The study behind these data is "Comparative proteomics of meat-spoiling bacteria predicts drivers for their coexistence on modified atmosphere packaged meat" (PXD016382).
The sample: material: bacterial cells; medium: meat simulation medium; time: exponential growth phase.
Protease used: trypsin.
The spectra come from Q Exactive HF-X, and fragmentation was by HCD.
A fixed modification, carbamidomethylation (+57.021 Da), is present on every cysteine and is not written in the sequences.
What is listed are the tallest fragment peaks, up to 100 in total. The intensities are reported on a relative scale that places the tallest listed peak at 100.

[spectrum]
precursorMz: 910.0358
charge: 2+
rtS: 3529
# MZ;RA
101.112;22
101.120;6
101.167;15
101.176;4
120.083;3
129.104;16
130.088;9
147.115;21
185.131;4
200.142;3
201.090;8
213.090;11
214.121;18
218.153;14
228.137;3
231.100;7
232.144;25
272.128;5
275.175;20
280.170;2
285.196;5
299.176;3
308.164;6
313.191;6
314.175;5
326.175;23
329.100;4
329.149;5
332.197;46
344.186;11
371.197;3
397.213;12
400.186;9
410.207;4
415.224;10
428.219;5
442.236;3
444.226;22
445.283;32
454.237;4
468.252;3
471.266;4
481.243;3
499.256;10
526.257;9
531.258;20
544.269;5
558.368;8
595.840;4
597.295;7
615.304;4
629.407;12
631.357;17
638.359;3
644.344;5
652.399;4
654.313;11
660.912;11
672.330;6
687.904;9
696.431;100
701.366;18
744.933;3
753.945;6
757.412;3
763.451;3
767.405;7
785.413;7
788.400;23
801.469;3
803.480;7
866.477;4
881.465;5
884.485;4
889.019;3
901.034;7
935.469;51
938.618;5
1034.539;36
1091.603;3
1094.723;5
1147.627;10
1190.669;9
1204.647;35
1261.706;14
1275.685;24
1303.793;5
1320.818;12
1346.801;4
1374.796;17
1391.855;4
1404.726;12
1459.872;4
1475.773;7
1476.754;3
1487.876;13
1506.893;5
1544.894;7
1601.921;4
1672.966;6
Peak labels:
ion	m/z
y1 +K	147.115
y2 +A	218.153
y3 +G	275.175
y4 +G	332.197
y5 +L	445.283
y6 +I	558.368
y7 +A	629.407
y10 +PLV	938.618
y11 +R	1094.723
y13 +PE	1320.818
y13 2+	660.912
y14 +A	1391.855
y14 2+	696.431
y15 +D	1506.893
y15 2+	753.945
y16 2+ +V	803.480
b3 +GGV	214.121
b4 +V	313.191
b5 +D	428.219
b6 +A	499.256
b9 +PER	881.465
b11 +PL	1091.603
b12 +V	1190.669
b12 2+	595.840
b13 +A	1261.706
b13 2+	631.357
b14 +I	1374.796
b14 2+	687.904
b15 +L	1487.876
b16 +G	1544.894
b17 +G	1601.921
b17 2+	801.469
b18 +A	1672.966
y1-H2O	129.104
y1-NH3	130.088
y2-H2O	200.142
y13-NH3	1303.793
y13-NH3 2+	652.399
y15-H2O 2+	744.933
b5-H2O	410.207
b6-H2O	481.243
a4	285.196
a6	471.266
a14	1346.801
parent-H2O 2+	901.034
internal AI	185.131
internal LGG	228.137
internal LGGA	299.176
internal VVD	314.175
internal GVVD	371.197
What it could be:
1) GGVVDAPERPLVAILGGAK (confidence 0.99)
Monoisotopic mass: 1818.0363 Da
Protein match: Phosphoglycerate kinase (pgk, A0AAW9JT32)
Protein positions: 184-202
Species: Carnobacterium maltaromaticum
Specificity: one end was not made by the enzyme
Order not shown by the fragments: G1-V3, P7-E8, P10-L11